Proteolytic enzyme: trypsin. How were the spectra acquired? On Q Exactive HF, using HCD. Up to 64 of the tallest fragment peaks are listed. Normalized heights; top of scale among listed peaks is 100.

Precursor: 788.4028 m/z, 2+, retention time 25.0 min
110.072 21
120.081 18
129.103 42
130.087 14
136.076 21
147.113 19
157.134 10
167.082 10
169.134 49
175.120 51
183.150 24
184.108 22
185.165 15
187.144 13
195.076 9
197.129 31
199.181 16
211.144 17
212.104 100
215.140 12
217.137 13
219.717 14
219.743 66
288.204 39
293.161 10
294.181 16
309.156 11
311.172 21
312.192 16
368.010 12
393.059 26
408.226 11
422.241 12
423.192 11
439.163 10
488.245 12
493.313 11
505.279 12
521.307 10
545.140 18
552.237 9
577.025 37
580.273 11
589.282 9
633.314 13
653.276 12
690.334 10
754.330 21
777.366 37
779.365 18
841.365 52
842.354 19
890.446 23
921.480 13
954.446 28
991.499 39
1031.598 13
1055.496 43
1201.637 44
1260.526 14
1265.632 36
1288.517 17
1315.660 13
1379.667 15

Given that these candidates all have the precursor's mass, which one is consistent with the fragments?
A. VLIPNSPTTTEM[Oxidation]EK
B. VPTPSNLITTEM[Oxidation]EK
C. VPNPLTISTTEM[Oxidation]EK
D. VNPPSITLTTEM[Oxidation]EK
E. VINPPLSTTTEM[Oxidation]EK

Best fit: C
Looking at matched b and y ions, we get 5 for A, 8 for B, 16 for C, 9 for D and 7 for E.

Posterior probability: 0.99
Marked peaks:
129.103 y1-H2O+
130.087 y1-NH3+
147.113 y1+
169.134 a2+
197.129 b2+
293.161 b3-H2O+
294.181 int PLT-H2O
309.156 int PNP
311.172 b3+
312.192 int PLT
408.226 b4+
422.241 int PNPL
423.192 y3+
493.313 a5+
521.307 b5+
552.237 y4+
589.282 y5-CH4SO+
633.314 y11++
653.276 y5+
690.334 y12++
754.330 y6+
777.366 y7-CH4SO+
841.365 y7+
890.446 y8-CH4SO+
954.446 y8+
991.499 y9-CH4SO+
1055.496 y9+
1201.637 y11-CH4SO+
1265.632 y11+
1379.667 y12+